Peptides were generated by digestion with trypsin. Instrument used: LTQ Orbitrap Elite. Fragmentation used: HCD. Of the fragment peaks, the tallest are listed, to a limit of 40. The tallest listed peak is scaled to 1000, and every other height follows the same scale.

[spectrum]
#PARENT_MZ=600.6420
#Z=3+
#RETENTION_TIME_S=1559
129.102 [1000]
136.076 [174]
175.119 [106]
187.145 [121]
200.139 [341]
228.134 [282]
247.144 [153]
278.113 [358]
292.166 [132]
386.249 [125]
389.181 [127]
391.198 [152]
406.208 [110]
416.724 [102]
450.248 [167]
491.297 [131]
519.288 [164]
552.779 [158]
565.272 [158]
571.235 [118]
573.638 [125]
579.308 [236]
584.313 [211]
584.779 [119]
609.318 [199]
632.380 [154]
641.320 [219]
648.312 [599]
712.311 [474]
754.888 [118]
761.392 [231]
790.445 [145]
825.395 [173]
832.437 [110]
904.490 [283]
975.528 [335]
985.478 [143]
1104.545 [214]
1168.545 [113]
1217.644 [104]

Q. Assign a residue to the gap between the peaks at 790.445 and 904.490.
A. The difference is 114.045, which corresponds to asparagine (N), residue mass 114.043.

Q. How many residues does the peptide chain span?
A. Number of residues: 15.

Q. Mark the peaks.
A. 136.076 is immonium Y | 175.119 is y1 | 200.139 is int. NI-CO | 228.134 is int. NI | 278.113 is int. YN | 292.166 is b2 | 386.249 is y3-CH4SO | 389.181 is b3-NH3 | 391.198 is int. YNI | 406.208 is b3 | 450.248 is y3 | 491.297 is a4 | 519.288 is b4 | 552.779 is y10-CH4SO 2+ | 565.272 is y4 | 579.308 is parent-CH4SO 3+ | 584.779 is y10 2+ | 609.318 is b11-H2O 2+ | 632.380 is b5 | 641.320 is y11 2+ | 648.312 is y5-CH4SO | 712.311 is y5 | 754.888 is y13 2+ | 790.445 is b7 | 825.395 is y6 | 832.437 is y7-CH4SO | 904.490 is b8 | 975.528 is b9 | 1104.545 is y10-CH4SO | 1168.545 is y10 | 1217.644 is b11-H2O

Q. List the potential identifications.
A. KYNILGTNAIM(+15.99)DKM(+15.99)R
Confidence: 99%
Also possible: -

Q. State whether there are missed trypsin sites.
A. The missed-cleavage count is 2, with no cut after K1 and K13.

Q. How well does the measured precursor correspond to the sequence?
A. m/z (calc) = 600.6429; error = -1.6 ppm.

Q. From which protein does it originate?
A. Heterogeneous nuclear ribonucleoprotein U-like protein 1 (HNRNPUL1, Q9BUJ2), residues 449 to 463.